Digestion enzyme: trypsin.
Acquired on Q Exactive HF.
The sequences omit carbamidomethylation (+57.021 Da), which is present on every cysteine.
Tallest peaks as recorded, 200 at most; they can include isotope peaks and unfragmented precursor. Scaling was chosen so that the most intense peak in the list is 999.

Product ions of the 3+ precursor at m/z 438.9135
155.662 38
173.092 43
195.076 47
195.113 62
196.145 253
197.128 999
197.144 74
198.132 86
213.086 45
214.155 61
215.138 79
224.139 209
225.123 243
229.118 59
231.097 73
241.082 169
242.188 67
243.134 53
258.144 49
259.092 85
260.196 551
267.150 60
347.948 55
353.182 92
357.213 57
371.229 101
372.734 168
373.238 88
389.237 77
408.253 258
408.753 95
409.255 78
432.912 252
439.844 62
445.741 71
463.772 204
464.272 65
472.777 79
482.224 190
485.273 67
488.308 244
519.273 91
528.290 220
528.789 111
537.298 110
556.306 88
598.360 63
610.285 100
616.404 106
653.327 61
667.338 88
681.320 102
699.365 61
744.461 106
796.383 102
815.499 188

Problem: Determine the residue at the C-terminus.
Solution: Residue: lysine (K).

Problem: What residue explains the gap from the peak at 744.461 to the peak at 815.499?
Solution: Gap: 71.038 | Match: alanine (A) | Residue mass: 71.037

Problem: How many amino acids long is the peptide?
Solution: The peptide is 12 residues long.

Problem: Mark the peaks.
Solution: a(2) 214.155, int LE-CO 215.138, b(2)-H2O 224.139, b(2)-NH3 225.123, int VE 229.118, int EE-CO 231.097, int EE-H2O 241.082, y(2)-H2O 242.188, int LE 243.134, int EE 259.092, y(2) 260.196, b(3)-H2O 353.182, int KVE 357.213, y(3)-H2O 371.229, y(7)++ 372.734, y(7)++ 13C 373.238, y(3) 389.237, y(8)++ 408.253, y(8)++ 13C 408.753, y(8)++ 13C2 409.255, prec-H2O+++ 432.912, y(9)-H2O++ 463.772, y(9)-H2O++ 13C 464.272, y(9)++ 472.777, b(4)-H2O 482.224, y(4) 488.308, y(10)-H2O++ 528.290, y(10)-H2O++ 13C 528.789, y(10)++ 537.298, b(6)-H2O 610.285, y(5) 616.404, b(7)-H2O 681.320, y(7) 744.461, y(8) 815.499

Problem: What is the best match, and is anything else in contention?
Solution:
1. QLEEAGAKVEIK 99%

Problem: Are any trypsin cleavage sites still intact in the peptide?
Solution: Missed sites: 1, after K8.

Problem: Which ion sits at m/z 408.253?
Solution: m/z 408.253 is y(8)++: the last 8 residues (AGAKVEIK), charge 2+.